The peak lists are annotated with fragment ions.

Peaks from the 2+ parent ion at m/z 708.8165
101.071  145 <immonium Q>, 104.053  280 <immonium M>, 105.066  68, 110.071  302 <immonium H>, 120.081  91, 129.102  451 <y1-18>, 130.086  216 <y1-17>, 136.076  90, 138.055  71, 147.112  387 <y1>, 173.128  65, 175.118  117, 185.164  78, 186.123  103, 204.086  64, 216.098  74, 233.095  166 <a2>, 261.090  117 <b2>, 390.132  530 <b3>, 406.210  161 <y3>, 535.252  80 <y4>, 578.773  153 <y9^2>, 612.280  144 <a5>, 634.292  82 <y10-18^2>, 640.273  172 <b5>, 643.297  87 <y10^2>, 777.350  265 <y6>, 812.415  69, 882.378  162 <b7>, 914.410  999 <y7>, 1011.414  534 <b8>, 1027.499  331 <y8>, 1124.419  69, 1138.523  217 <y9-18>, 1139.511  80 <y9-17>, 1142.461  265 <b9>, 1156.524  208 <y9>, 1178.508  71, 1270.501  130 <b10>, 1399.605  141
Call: MEELHNQEMQK, almost certain, 99%
Molecular formula: C57H93N17O21S2
Theoretical neutral mass: 1415.6173 Da
Precursor mass error: +0.8 ppm
Matched intensity: 85%
Bonds covered: 9 of 10
Source protein: Splicing factor, proline- and glutamine-rich (SFPQ, P23246)
Location: 549-559
Order not fixed by the main ion series: N6-Q7

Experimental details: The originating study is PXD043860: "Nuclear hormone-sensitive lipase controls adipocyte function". The sample is from Homo sapiens. The proteins underwent trypsin digestion. For these measurements the instrument was Q Exactive. Note that fragments of known charge are reported as if singly charged.